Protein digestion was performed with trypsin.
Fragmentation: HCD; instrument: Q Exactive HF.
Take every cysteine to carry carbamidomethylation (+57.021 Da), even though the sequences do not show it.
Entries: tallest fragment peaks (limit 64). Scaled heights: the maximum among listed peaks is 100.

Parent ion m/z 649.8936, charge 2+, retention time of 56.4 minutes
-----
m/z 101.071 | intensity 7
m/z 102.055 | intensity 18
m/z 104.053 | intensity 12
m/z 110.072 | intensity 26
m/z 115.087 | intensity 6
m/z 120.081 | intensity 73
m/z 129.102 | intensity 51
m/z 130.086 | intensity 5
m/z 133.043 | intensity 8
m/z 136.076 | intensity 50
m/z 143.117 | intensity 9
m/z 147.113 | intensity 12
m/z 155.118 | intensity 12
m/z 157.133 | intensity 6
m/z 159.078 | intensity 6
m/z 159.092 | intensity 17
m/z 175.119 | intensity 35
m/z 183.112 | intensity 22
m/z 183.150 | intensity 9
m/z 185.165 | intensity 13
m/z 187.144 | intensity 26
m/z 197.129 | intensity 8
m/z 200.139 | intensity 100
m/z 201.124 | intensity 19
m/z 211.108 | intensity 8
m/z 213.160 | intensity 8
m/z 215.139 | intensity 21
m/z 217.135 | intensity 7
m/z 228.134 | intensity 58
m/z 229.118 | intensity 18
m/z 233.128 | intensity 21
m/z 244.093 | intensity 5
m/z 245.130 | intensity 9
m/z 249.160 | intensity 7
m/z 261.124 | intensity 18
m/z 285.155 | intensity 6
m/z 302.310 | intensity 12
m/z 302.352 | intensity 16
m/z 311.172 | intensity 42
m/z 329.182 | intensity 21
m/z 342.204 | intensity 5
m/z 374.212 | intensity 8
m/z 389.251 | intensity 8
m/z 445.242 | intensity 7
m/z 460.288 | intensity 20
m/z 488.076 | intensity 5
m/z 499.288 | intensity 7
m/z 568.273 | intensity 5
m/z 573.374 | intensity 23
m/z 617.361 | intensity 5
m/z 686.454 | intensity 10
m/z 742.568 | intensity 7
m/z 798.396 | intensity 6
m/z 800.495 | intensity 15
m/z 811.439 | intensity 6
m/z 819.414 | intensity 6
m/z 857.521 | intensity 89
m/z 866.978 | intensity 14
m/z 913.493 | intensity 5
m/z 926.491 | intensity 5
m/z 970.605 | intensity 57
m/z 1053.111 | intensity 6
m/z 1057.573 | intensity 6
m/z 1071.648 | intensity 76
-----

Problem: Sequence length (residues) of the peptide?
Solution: 12 residues long.

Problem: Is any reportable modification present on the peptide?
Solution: No, there is none to report.

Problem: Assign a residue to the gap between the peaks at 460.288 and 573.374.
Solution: The separation is 113.086, consistent with leucine or isoleucine (L/I) at residue mass 113.084.

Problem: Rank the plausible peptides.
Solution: NLTLGNLIATLR
Match probability: 0.99

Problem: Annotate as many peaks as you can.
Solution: 175.119 y1 | 389.251 y3 | 460.288 y4 | 573.374 y5 | 686.454 y6 | 800.495 y7 | 857.521 y8 | 970.605 y9 | 1071.648 y10 | 228.134 b2 | 329.182 b3 | 499.288 b5 | 211.108 b2-NH3 | 311.172 b3-H2O | 200.139 a2 | 187.144 LT-CO internal | 197.129 LT-H2O internal | 215.139 LT internal | 285.155 LGN internal

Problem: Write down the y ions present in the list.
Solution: y1, y3, y4, y5, y6, y7, y8, y9 and y10.